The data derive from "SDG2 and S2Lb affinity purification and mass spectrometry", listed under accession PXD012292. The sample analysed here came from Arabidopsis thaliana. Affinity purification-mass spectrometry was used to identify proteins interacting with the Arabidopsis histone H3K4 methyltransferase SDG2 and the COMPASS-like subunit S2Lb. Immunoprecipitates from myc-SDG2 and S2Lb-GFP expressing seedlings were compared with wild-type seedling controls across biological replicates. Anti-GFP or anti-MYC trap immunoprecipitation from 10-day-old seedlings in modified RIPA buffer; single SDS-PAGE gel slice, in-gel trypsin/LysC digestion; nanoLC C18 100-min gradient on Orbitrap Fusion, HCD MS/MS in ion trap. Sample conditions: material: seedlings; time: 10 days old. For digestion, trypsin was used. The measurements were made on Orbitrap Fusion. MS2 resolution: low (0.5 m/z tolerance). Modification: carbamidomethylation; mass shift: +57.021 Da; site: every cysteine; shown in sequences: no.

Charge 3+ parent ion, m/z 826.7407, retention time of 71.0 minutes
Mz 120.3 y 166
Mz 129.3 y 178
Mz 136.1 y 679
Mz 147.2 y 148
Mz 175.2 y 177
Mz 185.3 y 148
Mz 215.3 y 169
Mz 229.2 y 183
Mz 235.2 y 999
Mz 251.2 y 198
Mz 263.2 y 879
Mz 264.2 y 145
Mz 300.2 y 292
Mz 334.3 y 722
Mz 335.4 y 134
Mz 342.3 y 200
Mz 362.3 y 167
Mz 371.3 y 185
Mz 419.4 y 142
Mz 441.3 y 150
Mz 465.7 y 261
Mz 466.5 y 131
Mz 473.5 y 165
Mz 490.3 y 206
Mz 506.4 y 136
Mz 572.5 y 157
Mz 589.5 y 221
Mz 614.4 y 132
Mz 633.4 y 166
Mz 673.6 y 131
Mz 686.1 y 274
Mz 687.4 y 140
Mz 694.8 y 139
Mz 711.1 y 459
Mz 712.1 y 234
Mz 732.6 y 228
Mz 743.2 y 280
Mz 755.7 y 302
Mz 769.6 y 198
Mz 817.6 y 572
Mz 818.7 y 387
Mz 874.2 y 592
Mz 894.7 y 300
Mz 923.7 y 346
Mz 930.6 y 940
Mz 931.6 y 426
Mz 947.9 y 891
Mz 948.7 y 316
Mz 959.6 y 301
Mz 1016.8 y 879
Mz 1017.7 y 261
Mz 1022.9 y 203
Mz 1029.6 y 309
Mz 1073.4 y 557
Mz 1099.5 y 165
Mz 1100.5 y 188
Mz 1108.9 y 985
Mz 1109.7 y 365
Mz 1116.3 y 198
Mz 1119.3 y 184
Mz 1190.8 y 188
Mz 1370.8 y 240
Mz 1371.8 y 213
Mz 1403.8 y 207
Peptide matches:
1) VYALDAVFDNPEDVPEDVKTNK (0.99)
Formula: C110H168N26O39
Precursor mass error: +1.6 ppm
Share of listed intensity explained: 55%
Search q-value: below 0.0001
Order not fixed by the main ion series: V1-Y2, D5-A6, F8-D9, P11-D13, P15-D17, T20-N21
Matched peaks:
- F immonium, 120.3
- Y immonium, 136.1
- y1, 147.2
- a2, 235.2
- b2, 263.2
- b3, 334.3
- y3, 362.3
- a4 or y11-H2O 3+, 419.4
- y4, 490.3
- y5-NH3, 572.5
- y5, 589.5
- b6, 633.4
- y12 2+, 686.1
- y6-NH3, 687.4
- b7, 732.6
- y13 2+, 743.2
- y15 2+, 874.2
- y16 2+, 923.7
- y8, 930.6
- y8 13C, 931.6
- y18 2+, 1016.8
- y9, 1029.6
- y19 2+, 1073.4
- y20 2+, 1108.9
- y12, 1370.8
- y12 13C, 1371.8